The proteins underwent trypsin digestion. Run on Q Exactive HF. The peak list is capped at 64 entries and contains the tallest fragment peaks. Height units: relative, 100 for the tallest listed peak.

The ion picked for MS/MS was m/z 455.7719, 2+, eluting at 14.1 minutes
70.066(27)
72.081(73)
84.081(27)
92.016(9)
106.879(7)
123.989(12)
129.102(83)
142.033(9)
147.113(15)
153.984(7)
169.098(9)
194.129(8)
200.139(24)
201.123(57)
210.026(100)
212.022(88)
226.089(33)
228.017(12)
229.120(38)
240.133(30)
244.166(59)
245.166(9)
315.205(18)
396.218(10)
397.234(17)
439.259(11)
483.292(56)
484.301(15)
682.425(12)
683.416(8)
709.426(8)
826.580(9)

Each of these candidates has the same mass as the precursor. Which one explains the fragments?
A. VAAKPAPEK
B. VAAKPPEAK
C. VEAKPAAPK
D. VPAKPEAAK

Best fit: C

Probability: 99%
Matched peaks: 147.11: y(1), 244.17: y(2), 315.21: y(3), 483.29: y(5), 682.43: y(7), 229.12: b(2), 129.10: y(1)-H2O, 397.23: y(8)-H2O²⁺, 201.12: a(2), 169.10: PA internal, 200.14: AK internal, 240.13: PAA internal, 70.07: P immonium, 72.08: V immonium, 84.08: K-NH3 immonium